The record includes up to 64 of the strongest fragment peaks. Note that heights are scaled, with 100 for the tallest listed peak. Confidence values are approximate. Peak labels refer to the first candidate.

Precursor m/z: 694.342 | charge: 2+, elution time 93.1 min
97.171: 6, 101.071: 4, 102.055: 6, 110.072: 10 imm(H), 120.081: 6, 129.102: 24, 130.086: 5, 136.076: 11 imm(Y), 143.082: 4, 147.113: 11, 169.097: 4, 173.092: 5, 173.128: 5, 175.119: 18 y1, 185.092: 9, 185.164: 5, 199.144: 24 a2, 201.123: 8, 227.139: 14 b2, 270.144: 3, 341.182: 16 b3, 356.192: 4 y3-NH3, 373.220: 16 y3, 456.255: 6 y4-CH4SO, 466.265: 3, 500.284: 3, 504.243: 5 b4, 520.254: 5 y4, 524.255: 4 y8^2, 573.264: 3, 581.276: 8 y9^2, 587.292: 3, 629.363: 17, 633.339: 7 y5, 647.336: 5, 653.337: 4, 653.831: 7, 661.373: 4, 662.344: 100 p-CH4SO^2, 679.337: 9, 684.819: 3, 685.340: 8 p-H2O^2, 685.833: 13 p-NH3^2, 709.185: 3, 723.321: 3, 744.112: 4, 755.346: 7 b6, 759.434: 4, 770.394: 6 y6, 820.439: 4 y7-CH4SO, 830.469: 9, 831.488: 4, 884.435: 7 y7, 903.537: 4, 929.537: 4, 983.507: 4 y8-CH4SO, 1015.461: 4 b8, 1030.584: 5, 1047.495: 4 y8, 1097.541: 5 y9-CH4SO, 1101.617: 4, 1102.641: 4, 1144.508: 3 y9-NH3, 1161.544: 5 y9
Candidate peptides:
* (+26)-SLNYNHLM(ox)PTR (prob. 0.80)
* something unlisted (prob. 0.20)
Measured neutral mass: 1386.669 Da

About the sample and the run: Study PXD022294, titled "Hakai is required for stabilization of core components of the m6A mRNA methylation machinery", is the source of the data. The sample analysed here came from Drosophila melanogaster. Experimental condition: strain: S2R+; material: cells; genotype: control knockdown (lacZ dsRNA). Proteolytic enzyme: trypsin. Setup: Q Exactive Plus, HCD.